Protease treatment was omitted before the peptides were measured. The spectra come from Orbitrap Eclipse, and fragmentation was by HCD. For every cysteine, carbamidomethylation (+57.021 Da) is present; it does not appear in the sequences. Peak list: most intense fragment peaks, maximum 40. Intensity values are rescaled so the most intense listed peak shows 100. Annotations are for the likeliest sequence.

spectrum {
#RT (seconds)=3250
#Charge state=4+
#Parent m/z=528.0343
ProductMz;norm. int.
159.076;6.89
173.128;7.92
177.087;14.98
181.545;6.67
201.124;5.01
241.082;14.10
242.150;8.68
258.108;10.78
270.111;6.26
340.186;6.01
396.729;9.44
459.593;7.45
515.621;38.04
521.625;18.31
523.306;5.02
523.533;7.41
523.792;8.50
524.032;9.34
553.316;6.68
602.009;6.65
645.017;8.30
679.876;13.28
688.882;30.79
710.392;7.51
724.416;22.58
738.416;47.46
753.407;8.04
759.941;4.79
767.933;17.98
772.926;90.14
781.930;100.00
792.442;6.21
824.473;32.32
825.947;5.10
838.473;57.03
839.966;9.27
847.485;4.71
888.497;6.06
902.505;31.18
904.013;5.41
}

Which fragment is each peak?
y2 177.087, b6++ 340.186, b7 792.442, b7++ 396.729, b9++ 523.306, b12++ 688.882, b12+++ 459.593, b13++ 738.416, b14++ 781.930, b14+++ 521.625, b15++ 838.473, b16++ 902.505, b16+++ 602.009, b17+++ 645.017, y2-H2O 159.076, b12-H2O++ 679.876, b14-H2O++ 772.926, prec-H2O++++ 523.533, LS-CO internal 173.128, LS internal 201.124, QL internal 242.150, QE internal 258.108

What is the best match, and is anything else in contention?
GHRQLSLPRFPSVSLQEAS, 99%

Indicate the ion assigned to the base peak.
What appears at m/z 781.930 is b14++, namely the first 14 residues (GHRQLSLPRFPSVS), charge 2+.

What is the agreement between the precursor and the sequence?
Taking 528.0354 as the calculated m/z, the error equals -2.2 ppm.

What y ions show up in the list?
y2.